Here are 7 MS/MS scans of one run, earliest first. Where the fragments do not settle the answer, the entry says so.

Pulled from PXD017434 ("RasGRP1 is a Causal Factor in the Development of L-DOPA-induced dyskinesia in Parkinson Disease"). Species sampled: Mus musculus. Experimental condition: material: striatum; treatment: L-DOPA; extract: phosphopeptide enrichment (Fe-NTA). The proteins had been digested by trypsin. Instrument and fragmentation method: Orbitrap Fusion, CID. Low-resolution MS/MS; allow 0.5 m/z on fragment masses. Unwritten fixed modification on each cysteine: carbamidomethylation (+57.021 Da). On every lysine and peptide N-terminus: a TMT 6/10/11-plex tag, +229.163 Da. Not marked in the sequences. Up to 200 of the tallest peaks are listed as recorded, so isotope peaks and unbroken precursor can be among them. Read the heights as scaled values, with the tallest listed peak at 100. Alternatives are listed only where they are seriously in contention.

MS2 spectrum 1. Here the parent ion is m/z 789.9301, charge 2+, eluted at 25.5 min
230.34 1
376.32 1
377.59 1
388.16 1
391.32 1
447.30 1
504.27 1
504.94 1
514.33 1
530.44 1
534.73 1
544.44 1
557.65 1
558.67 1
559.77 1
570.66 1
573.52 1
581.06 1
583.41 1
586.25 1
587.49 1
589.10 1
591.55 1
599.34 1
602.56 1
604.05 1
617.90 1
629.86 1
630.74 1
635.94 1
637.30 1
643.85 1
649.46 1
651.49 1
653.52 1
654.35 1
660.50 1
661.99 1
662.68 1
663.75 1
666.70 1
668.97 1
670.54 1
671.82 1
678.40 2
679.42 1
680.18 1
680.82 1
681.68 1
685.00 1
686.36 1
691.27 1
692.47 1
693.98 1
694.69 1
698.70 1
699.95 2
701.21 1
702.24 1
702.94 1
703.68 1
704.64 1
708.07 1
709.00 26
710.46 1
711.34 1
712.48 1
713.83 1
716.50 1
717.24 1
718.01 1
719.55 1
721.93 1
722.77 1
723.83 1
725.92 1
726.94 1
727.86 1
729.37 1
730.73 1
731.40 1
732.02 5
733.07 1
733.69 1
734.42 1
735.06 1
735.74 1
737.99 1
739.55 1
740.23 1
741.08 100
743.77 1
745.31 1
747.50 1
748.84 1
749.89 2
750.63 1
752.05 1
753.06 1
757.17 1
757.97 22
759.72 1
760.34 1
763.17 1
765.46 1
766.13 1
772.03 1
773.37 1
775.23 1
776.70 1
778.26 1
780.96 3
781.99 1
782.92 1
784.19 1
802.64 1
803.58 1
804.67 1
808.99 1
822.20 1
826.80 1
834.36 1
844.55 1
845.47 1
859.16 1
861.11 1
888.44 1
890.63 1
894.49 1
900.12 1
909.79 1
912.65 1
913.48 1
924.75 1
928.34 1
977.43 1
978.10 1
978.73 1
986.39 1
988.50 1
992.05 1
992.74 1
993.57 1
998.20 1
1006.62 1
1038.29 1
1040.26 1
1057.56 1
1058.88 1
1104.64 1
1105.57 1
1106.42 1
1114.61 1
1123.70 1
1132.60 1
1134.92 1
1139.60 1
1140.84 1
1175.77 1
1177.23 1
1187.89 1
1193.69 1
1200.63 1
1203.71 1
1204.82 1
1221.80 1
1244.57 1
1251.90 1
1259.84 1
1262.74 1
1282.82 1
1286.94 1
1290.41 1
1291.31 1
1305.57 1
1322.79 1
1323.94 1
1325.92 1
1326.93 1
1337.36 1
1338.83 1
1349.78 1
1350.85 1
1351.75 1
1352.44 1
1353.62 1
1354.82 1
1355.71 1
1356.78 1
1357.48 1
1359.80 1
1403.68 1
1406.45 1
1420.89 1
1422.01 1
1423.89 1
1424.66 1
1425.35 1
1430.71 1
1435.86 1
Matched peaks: precursor-98^2 at 741.08, precursor-18^2 at 780.96
Peptide candidates:
#1 KM(+15.99)S(+79.97)SSGAK, 0.50

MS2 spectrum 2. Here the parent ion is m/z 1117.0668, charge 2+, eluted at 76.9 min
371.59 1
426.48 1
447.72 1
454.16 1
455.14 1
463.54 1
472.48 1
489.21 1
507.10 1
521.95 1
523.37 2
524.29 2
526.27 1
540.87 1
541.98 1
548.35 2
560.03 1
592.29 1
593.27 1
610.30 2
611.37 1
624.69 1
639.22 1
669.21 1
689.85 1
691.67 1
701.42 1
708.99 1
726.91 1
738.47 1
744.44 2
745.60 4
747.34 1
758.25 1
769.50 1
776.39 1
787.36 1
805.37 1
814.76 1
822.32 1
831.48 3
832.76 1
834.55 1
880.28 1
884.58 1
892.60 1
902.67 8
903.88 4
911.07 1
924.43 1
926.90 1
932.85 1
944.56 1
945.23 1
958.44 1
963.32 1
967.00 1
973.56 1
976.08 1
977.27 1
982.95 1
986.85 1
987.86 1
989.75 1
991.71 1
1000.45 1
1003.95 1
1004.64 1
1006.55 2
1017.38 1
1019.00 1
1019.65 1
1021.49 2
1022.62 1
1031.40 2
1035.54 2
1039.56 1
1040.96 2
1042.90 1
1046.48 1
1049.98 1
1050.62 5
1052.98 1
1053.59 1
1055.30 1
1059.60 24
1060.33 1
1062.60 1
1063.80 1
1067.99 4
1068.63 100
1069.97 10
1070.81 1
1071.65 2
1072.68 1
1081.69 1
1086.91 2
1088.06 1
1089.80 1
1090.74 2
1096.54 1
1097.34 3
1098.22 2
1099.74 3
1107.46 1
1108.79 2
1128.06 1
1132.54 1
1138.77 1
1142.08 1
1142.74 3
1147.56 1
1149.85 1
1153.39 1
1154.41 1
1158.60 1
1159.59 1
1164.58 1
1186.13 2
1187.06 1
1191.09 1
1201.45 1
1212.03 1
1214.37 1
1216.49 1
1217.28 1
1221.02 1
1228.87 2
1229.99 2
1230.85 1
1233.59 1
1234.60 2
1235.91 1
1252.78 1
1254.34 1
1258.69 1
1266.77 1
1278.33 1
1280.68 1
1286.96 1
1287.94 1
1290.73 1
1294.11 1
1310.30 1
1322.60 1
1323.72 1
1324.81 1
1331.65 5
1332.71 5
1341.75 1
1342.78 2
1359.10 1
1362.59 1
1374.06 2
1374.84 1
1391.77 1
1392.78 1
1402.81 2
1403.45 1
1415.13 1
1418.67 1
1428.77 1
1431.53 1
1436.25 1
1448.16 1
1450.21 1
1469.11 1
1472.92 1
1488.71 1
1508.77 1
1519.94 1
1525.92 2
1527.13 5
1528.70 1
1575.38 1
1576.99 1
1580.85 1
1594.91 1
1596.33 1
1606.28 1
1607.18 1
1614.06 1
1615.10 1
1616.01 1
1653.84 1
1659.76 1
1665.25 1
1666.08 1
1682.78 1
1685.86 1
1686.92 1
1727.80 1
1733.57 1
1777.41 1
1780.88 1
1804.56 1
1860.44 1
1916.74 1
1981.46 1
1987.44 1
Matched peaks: y6 at 831.48, y7 +A at 902.67, y10 +NPD at 1228.87, b10 at 1331.65, b3-18 at 523.37, b8-98 at 1021.49, b8-98 isotope at 1022.62, b10 isotope at 1332.71
Peptide candidates:
#1 SHSS(+79.97)PSLNPDASPVTAK, 0.60
#2 SHS(+79.97)SPSLNPDASPVTAK, 0.15
#3 SHSSPS(+79.97)LNPDASPVTAK, 0.05
#4 S(+79.97)HSSPSLNPDASPVTAK, 0.05
The peaks do not settle the modification site.

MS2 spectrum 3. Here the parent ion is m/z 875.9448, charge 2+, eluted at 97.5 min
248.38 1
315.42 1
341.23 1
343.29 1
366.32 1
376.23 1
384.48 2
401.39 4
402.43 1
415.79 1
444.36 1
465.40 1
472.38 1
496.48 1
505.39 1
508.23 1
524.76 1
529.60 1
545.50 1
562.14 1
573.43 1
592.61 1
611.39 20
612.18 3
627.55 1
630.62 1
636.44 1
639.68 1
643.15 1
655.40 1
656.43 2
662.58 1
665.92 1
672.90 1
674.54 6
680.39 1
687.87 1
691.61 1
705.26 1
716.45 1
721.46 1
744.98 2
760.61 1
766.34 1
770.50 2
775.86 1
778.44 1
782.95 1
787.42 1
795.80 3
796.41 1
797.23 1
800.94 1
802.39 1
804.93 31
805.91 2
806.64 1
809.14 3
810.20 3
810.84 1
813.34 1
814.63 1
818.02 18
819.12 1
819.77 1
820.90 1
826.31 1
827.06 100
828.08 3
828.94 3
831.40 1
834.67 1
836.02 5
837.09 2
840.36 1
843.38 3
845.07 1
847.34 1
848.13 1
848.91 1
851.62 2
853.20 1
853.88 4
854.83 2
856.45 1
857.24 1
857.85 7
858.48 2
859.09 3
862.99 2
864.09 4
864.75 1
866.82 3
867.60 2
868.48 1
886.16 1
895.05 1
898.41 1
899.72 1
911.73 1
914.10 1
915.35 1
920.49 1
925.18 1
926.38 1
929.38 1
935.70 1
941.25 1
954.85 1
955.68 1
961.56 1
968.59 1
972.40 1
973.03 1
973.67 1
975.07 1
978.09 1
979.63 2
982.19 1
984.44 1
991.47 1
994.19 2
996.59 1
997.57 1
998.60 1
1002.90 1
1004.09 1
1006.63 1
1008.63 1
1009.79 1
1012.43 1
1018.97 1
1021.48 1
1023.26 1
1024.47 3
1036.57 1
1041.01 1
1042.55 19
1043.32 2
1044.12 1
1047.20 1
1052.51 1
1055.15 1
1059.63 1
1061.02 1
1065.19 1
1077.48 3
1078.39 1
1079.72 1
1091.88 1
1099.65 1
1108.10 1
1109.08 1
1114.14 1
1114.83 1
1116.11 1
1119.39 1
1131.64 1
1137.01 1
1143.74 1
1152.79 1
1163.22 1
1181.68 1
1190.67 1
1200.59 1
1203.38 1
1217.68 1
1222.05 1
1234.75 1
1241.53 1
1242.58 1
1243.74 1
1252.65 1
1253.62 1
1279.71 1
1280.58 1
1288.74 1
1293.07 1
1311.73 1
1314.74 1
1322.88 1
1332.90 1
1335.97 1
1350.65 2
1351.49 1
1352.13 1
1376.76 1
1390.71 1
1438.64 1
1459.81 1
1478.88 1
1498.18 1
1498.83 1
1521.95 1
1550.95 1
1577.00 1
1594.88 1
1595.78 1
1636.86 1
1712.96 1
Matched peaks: y3 +PER at 401.39, y5 +PL at 611.39, y9 at 1077.48, b4 at 674.54, b10 at 1350.65, b4-18 at 656.43, b8-98 at 1042.55, precursor-98^2 at 827.06, y3 isotope at 402.43, y9 isotope at 1078.39, b10 isotope at 1351.49
Peptide candidates:
#1 LETTPTTS(+79.97)PLPER, 0.80

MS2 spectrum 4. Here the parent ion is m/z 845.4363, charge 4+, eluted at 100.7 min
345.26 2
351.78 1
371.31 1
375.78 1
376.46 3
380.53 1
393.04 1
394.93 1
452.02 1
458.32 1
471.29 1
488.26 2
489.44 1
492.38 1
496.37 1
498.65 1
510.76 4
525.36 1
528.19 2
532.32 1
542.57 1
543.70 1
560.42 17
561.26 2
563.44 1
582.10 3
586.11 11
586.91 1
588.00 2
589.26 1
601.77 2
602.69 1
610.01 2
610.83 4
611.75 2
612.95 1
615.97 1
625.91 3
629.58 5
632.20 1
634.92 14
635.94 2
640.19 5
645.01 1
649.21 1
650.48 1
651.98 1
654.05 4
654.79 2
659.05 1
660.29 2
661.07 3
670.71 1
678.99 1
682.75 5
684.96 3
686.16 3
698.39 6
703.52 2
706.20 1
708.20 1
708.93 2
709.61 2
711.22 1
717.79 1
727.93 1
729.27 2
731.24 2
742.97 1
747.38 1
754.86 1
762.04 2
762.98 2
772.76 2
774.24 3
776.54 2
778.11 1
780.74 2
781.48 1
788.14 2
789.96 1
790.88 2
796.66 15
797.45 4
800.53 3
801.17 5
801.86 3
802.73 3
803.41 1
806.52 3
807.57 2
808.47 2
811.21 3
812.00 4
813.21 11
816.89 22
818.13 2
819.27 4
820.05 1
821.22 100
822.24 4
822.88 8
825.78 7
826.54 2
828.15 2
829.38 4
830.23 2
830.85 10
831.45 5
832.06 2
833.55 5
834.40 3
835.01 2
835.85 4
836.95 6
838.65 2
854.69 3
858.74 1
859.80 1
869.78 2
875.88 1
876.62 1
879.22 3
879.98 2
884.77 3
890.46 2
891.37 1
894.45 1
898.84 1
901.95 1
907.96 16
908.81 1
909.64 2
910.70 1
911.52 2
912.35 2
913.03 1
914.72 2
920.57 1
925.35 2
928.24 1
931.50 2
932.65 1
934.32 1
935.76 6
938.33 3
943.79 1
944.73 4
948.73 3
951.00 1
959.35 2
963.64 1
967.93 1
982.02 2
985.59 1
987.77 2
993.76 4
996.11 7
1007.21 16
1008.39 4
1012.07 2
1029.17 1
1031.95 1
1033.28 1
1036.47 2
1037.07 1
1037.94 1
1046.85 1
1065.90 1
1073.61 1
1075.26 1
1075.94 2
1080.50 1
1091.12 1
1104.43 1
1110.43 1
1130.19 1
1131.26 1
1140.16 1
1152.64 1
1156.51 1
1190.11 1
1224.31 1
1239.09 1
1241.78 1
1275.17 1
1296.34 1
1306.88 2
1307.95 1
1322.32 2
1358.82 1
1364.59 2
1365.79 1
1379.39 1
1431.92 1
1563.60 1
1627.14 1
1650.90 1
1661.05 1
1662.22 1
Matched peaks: y1 +K at 376.46, y3 +PS at 560.42, y19^3 at 816.89, b1 +D at 345.26, b8 at 1306.88, b12^2 at 830.85, y7-98^2 at 586.11, y12-98^2 at 854.69, b12-17^2 at 822.88, b16-98^2 at 1007.21, b20-98^3 at 907.96, precursor-98^4 at 821.22, y3 isotope at 561.26, b8 isotope at 1307.95
Peptide candidates:
#1 DKTESVTSGPLSPEGS(+79.97)PSKS(+79.97)PSK, 0.70
#2 DKTESVTSGPLS(+79.97)PEGSPSKS(+79.97)PSK, 0.15
#3 DKTESVTSGPLSPEGS(+79.97)PS(+79.97)KSPSK, 0.05
The peaks do not settle the modification site.

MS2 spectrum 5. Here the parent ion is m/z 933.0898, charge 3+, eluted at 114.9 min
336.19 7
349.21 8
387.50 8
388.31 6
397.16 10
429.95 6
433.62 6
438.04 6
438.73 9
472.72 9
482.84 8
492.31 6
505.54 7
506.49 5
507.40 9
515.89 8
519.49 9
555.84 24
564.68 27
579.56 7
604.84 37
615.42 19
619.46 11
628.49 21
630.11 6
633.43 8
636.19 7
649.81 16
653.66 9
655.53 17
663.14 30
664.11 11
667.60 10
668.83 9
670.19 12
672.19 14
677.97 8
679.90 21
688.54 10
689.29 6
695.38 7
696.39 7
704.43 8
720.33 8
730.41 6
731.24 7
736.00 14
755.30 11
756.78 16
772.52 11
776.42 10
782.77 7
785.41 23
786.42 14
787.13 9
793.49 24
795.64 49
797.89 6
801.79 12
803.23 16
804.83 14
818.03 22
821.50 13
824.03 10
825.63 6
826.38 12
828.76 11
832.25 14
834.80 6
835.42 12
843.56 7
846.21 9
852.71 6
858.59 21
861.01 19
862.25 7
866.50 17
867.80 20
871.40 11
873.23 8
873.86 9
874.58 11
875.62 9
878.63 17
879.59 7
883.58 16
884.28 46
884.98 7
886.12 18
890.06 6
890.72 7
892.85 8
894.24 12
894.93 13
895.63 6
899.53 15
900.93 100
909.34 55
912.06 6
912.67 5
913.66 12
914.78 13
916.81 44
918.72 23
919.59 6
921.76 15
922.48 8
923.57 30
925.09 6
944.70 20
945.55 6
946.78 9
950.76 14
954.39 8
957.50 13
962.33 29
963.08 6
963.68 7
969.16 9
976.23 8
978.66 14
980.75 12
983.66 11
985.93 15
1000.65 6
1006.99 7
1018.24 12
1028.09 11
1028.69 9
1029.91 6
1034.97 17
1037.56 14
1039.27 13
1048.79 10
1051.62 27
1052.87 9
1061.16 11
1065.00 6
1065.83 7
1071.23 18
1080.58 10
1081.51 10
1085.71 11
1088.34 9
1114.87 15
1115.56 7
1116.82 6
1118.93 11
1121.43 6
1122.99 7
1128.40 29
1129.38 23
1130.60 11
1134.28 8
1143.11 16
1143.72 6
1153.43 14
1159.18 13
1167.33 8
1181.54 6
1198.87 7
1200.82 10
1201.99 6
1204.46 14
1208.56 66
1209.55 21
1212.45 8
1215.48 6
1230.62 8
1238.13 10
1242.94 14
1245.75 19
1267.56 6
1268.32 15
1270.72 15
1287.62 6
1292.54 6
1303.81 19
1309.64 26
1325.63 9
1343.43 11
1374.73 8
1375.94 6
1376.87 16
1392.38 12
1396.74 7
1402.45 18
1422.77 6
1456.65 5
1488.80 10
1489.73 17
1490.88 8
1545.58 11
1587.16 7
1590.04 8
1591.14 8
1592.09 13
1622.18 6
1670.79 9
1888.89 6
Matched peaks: y3 +SSR at 349.21, y6 +PSY at 696.39, y7 +P at 793.49, y10 +PGT(+79.97) at 1128.40, y14^2 at 797.89, y18^2 at 969.16, y23^2 at 1212.45, b5 at 663.14, b8 +PTT at 962.33, b13^2 at 688.54, b14 +I at 1488.80, b16^2 +T(+79.97)P at 884.28, b19^2 +GT(+79.97)P at 1051.62, y17-18^2 at 909.34, b15^2 or b16-98^2 at 835.42, b5 isotope at 664.11, y10 isotope at 1129.38
Peptide candidates:
#1 SGTSTPTTPGSTAIT(+79.97)PGT(+79.97)PPSYSSR, 0.45
#2 SGTSTPTT(+79.97)PGSTAITPGT(+79.97)PPSYSSR, 0.05
#3 SGTSTPTTPGS(+79.97)TAITPGT(+79.97)PPSYSSR, 0.05
#4 SGTSTPTTPGSTAITPGT(+79.97)PPS(+79.97)YSSR, 0.05
The peaks do not settle the modification site.

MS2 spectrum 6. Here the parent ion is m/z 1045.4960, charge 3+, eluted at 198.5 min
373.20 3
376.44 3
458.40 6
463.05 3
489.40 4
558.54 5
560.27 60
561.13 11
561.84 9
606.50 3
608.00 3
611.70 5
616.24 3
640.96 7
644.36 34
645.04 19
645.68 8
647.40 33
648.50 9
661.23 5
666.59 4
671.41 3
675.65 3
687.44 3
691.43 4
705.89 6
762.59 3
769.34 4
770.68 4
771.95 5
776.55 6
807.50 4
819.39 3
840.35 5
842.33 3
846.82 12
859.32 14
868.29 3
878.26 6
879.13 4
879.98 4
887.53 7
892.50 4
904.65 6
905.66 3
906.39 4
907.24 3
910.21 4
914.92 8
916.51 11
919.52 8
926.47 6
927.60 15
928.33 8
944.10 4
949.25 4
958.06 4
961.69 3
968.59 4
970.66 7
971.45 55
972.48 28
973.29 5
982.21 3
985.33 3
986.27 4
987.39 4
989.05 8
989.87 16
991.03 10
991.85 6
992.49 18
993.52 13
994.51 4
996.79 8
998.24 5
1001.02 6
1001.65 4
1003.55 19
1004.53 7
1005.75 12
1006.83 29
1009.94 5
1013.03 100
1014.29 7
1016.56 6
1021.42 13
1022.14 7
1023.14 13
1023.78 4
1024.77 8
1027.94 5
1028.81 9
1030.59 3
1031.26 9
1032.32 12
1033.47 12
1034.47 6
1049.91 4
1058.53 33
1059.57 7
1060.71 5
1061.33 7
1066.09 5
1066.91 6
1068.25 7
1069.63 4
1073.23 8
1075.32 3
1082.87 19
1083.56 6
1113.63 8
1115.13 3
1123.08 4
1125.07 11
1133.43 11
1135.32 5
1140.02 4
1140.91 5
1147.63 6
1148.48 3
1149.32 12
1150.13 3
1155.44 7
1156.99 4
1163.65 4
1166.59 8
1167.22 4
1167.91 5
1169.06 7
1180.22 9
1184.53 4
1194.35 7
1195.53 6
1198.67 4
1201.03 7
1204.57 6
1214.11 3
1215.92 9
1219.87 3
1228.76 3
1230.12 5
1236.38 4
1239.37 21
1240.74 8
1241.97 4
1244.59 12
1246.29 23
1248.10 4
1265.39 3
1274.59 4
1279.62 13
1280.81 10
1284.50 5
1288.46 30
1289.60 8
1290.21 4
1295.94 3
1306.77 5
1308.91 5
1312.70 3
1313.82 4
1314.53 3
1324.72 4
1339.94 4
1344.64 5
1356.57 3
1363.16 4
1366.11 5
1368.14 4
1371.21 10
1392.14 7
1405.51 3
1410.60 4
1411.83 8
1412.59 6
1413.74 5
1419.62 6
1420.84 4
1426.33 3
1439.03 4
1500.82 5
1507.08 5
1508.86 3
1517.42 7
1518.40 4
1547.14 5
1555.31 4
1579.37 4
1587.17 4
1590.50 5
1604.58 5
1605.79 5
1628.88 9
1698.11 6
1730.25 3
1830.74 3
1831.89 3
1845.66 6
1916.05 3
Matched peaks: y3 +PSK at 560.27, y4 +S at 647.40, y7 +SEE at 992.49, y10 +LS(+79.97)F at 1419.62, y20^2 at 1246.29, b3 +DLW at 644.36, b6 +PMV at 971.45, b7 +S at 1058.53, b12 at 1628.88, b14^2 +SL at 914.92, b18^2 at 1180.22, b19^2 +E at 1244.59, b20^2 +S at 1288.46, y17-98^2 at 1033.47, b16-98^2 at 1023.14, b20-98^2 at 1239.37, b22-18^2 at 1371.21, y17^2 or y18-98^2 at 1082.87, precursor-98^3 at 1013.03, y3 isotope at 561.13, y4 isotope at 648.50, b6 isotope at 972.48, y7 isotope at 993.52, b7 isotope at 1059.57
Peptide candidates:
#1 DLWPMVSPEDTQSLS(+79.97)FSEESPSK, 0.80
#2 DLWPMVSPEDTQS(+79.97)LSFSEESPSK, 0.10
#3 DLWPMVSPEDTQSLSFS(+79.97)EESPSK, 0.05
The peaks do not settle the modification site.

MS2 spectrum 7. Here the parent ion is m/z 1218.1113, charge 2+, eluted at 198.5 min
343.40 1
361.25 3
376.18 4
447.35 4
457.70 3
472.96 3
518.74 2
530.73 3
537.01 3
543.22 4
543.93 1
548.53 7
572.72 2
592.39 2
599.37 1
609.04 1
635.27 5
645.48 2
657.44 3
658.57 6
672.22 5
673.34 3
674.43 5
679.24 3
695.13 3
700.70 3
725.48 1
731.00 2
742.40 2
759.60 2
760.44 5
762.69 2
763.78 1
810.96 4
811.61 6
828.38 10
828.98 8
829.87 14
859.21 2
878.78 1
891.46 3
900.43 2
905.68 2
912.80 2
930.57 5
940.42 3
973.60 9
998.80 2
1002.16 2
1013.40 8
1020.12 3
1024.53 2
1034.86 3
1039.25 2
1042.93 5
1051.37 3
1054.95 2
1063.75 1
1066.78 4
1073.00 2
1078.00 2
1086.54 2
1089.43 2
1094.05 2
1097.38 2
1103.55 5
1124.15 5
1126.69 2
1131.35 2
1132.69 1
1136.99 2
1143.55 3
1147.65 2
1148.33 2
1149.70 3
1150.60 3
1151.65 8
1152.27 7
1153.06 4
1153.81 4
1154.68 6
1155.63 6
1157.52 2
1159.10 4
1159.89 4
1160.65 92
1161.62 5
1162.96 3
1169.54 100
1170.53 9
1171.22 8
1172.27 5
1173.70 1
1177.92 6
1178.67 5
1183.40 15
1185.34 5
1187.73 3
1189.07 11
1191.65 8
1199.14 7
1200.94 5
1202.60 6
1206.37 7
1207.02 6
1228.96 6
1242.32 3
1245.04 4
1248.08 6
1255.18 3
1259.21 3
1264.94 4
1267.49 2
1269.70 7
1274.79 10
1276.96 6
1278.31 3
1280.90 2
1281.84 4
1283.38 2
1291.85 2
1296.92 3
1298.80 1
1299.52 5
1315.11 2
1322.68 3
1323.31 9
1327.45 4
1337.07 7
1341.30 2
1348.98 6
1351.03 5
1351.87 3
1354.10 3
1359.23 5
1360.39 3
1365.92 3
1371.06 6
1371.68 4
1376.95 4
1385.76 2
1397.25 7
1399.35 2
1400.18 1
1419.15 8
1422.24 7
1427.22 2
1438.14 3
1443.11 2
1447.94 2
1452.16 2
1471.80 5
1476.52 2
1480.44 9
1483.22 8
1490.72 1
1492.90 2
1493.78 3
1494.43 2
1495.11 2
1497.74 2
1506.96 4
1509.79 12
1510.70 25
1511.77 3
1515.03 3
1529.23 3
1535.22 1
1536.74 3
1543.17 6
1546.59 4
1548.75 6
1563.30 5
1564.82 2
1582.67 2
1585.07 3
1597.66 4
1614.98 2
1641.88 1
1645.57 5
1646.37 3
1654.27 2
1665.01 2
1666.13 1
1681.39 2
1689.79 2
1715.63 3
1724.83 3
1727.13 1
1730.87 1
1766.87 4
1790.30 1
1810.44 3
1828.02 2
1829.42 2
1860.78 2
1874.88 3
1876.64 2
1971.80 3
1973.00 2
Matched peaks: y1 +K at 376.18, y2 +A at 447.35, y6 at 891.46, y9 +NEF at 1281.84, y11 +PM at 1509.79, b8 at 1154.68, y8-18 at 1149.70, y8-17 at 1150.60, y12-18^2 at 829.87, y14-18 at 1874.88, b6-98 at 828.38, b10-98 at 1299.52, b15-17 at 1971.80, precursor-98^2 at 1169.54, b15-17 isotope at 1973.00
Peptide candidates:
#1 LISESS(+79.97)PMNEFETLTAK, 0.80
#2 LISES(+79.97)SPMNEFETLTAK, 0.15
The peaks do not settle the modification site.